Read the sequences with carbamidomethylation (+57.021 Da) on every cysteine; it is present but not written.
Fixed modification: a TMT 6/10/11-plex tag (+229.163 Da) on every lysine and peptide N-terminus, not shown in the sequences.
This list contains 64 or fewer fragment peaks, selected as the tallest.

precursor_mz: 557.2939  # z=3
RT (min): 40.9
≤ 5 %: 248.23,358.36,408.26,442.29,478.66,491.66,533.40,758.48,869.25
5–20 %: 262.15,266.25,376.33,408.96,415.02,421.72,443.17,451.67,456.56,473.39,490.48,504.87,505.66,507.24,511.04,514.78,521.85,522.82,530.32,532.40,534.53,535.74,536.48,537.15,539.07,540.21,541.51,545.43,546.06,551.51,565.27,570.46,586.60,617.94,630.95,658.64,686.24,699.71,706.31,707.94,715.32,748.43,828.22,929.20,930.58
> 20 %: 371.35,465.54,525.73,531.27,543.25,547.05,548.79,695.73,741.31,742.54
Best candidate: NQQDLTPIPGDSR (secure, 99%)
PTMs: only the fixed ones; Formula: C67[13C]4H117N20[15N]O25; Protein match: Netrin receptor DCC (DCC, P43146); Taxon: Homo sapiens; Observed mass: 1668.860 Da; Order taken from the database: N1-Q3, P7-I8, P9-D11
Peaks accounted for:
- 262.15: y2
- 371.35: y7(2+)
- 421.72: y8(2+)
- 465.54: b6(2+)
- 504.87: b7-18(2+)
- 531.27: y5
- 532.40: y5+i
- 535.74: y10(2+)
- 551.51: precursor-18(3+)
- 570.46: b8(2+)
- 715.32: b4
- 741.31: y7
- 748.43: b12(2+)

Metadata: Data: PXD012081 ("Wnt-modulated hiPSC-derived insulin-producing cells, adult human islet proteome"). Taxonomy: Homo sapiens. Sample details: run type: fraction series; material: hiPSC-derived pancreatic endocrine cells and adult pancreatic islets (mixed in TMT pool); extract: basic pH reversed-phase peptide fraction. Peptides were generated by digestion with trypsin. The measurements used Orbitrap Fusion as the mass spectrometer and CID for fragmentation. Fragments were measured at unit resolution, so match them within 0.5 m/z.